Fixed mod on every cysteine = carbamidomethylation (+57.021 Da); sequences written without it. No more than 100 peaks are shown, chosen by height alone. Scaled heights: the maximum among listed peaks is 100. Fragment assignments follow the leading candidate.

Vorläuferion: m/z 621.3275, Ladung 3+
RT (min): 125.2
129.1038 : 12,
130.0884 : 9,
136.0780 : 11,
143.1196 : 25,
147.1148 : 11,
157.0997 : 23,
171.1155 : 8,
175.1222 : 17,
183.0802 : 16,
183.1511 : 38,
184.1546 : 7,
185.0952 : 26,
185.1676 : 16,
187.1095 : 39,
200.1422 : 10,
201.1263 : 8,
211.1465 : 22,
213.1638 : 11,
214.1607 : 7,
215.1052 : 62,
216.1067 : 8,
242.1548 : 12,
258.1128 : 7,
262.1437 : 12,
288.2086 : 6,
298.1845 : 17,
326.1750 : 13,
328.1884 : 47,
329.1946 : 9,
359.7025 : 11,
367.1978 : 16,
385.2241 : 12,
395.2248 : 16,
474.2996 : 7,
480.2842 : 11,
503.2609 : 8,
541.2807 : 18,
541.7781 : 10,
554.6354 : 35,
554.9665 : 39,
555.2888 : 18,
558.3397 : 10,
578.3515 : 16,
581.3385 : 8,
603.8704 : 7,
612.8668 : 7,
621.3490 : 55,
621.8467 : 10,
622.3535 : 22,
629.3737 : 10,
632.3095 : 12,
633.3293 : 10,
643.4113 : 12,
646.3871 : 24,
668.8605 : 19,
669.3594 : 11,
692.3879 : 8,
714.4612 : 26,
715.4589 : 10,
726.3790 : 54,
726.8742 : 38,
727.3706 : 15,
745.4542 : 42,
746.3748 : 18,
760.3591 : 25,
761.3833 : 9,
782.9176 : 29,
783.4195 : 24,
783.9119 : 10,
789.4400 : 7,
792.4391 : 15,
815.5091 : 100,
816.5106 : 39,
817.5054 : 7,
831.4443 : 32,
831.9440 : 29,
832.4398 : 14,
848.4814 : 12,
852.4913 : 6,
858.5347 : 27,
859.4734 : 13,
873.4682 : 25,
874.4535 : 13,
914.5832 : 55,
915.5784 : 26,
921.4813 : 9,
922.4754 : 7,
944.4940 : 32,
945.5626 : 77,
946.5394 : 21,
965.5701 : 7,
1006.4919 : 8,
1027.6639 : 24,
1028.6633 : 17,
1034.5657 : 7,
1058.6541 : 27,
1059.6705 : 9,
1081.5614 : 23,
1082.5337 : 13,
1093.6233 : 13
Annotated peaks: 175.1222 y1 | 503.2609 y4 | 632.3095 y5 | 760.3591 y6 | 944.4940 y8 | 1081.5614 y9 | 541.2807 y9²⁺ | 668.8605 y12²⁺ | 726.3790 y13²⁺ | 782.9176 y14²⁺ | 831.4443 y15²⁺ | 554.6354 y15³⁺ | 183.0802 b2-H2O | 541.7781 y9²⁺+i | 554.9665 y15³⁺+i | 669.3594 y12²⁺+i | 726.8742 y13²⁺+i | 727.3706 y13²⁺+2i | 783.4195 y14²⁺+i | 831.9440 y15²⁺+i | 832.4398 y15²⁺+2i
Best candidate: [Acetyl]-SAPLDAALHALQEEQAR 99%
Precursor mass error: +14.9 ppm | Explained intensity: 26% | Protein match: Interferon-induced 35 kDa protein (IFI35, P80217) | Location: 2-18 | Taxon: Homo sapiens | Precursor neutral mass: 1860.961 Da | Stretches of unproven order: S1-A2, A6-L8, A10-L11, E14-A16

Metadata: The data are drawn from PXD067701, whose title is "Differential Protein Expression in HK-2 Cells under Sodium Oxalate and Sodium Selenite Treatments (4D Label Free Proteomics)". The sample was taken from Homo sapiens. Sample conditions: strain: HK-2; material: cells. The digesting enzyme was trypsin. Measured on Q Exactive (HCD).